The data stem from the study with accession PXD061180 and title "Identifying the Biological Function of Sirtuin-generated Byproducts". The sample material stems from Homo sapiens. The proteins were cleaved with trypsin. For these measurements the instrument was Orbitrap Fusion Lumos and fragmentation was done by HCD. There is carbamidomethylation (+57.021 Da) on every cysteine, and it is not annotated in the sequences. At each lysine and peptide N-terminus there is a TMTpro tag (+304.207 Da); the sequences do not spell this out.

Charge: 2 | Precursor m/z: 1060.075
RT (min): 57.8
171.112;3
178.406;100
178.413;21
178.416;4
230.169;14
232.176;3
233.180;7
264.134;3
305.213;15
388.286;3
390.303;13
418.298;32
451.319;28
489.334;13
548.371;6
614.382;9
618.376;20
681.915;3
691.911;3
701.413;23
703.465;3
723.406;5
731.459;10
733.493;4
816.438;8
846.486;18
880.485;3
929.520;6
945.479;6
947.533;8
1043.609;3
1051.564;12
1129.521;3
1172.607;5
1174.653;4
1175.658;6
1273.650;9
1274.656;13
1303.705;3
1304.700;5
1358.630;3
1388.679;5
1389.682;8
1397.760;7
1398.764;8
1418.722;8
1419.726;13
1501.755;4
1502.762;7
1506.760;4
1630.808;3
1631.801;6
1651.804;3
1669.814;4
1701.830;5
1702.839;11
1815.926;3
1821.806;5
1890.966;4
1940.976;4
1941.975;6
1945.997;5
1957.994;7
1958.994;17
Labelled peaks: 451.32 = y1, 614.38 = y2, 701.41 = y3, 816.44 = y4, 945.48 = y5, 1172.61 = y7, 1273.65 = y8, 1388.68 = y9, 1501.76 = y10, 1630.81 = y11, 1701.83 = y12, 418.30 = b1, 489.33 = b2, 618.38 = b3, 731.46 = b4, 846.49 = b5, 947.53 = b6, 1174.65 = b8, 1303.71 = b9, 1418.72 = b10, 929.52 = b6-H2O, 1651.80 = b12-NH3, 390.30 = a1, 703.47 = a4, 1051.56 = prec-NH3++, 305.21 = whole tag, 1175.66 = b8 13C, 1274.66 = y8 13C, 1389.68 = y9 13C, 1631.80 = y11 13C
Top hit: IAELDTLNEDSYK
Confidence: confident
PTMs: only the fixed ones
Formula: C81[13C]14H153N17[15N]4O32
Theoretical neutral mass: 2118.1342 Da
Intensity explained: 50%
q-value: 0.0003
Order not fixed by the main ion series: L7-N8